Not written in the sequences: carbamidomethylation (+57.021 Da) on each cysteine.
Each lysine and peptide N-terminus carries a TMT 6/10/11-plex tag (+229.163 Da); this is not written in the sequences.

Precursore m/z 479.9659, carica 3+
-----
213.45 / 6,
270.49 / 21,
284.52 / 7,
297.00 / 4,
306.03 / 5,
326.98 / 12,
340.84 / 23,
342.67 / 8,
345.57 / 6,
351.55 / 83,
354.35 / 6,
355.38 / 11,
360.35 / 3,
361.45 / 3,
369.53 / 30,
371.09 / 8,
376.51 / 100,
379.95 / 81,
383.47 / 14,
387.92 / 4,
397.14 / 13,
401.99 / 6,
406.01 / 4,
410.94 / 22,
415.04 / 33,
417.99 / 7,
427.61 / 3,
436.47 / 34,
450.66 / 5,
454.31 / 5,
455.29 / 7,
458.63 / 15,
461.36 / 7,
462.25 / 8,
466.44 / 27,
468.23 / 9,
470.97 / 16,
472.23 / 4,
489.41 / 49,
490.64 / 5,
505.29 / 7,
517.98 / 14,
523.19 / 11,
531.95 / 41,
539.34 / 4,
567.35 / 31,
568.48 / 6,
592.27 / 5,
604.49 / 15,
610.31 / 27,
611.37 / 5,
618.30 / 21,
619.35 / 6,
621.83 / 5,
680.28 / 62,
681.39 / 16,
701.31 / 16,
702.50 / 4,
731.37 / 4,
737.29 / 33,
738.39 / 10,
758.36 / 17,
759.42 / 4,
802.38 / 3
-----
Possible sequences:
1) HSLIGPDIK [99%]
Modified residues: only the fixed ones
Molecular formula: C60[13C]8H114N14[15N]2O17
Calculated mass: 1436.8757 Da
Error: +0.1 ppm
Bonds covered: 7 of 8
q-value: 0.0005
Protein: Multiple PDZ domain protein (MPDZ, O75970)
Taxon: Homo sapiens
Observed mass: 1436.876 Da
Peak labels: [(376.51, "y1"), (489.41, "y2"), (604.49, "y3"), (701.31, "y4"), (351.55, "y4++"), (758.36, "y5"), (379.95, "y5++"), (436.47, "y6++"), (454.31, "b2"), (567.35, "b3"), (680.28, "b4"), (340.84, "b4++"), (737.29, "b5"), (369.53, "b5++"), (531.95, "b8++"), (466.44, "b7-H2O++"), (539.34, "a3"), (568.48, "b3 13C"), (681.39, "b4 13C"), (702.50, "y4 13C"), (738.39, "b5 13C"), (759.42, "y5 13C")]

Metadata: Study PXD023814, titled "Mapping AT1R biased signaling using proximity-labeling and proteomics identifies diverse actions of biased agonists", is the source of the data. The sample was sourced from Homo sapiens. Cleavage enzyme: trypsin. Peptides were fragmented with CID. MS2 resolution: low (0.5 m/z tolerance).